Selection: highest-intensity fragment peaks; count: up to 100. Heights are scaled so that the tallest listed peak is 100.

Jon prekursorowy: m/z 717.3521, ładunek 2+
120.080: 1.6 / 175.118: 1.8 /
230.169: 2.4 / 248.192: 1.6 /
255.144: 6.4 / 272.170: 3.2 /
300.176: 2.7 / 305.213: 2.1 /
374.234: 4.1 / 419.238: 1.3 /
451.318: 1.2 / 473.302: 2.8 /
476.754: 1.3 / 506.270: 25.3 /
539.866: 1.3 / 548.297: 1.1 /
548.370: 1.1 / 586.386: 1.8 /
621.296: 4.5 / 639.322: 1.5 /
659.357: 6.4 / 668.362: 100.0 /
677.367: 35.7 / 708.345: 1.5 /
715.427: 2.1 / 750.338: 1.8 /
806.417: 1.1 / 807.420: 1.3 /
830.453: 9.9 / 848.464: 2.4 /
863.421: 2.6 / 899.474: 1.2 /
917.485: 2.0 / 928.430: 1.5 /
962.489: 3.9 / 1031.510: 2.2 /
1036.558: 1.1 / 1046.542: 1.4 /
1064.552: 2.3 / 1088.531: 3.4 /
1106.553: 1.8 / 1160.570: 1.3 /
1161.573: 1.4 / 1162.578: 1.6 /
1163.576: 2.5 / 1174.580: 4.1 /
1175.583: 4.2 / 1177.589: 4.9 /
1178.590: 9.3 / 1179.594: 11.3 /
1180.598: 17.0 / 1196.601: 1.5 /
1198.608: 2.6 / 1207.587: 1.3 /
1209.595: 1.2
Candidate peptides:
1. (tmtpro)-S(ph)VLEDSFPR - near certain, 99%
Modifications: a TMTpro tag on the N-terminus and phosphorylation on S1
Molecular formula: C54[13C]7H98N13[15N]2O22P
Theoretical neutral mass: 1432.6924 Da
Explained intensity: 56%
Bonds covered: 8 of 8
Observed mass: 1432.690 Da
Residues the ladder does not order: none
Labelled peaks:
175.118: y1 +R
272.170: y2 +P
419.238: y3 +F
506.270: y4 +S
621.296: y5 +D
750.338: y6 +E
863.421: y7 +L
962.489: y8 +V
928.430: b5
255.144: y2-NH3
473.302: b2-H3PO4
586.386: b3-H3PO4
715.427: b4-H3PO4
830.453: b5-H3PO4
917.485: b6-H3PO4
1064.552: b7-H3PO4
668.362: prec-H3PO4 2+
708.345: prec-H2O 2+
120.080: imm(F)
305.213: cleaved tag

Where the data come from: Sample details: fraction: 5. The digestion used trypsin. Fragmentation by HCD.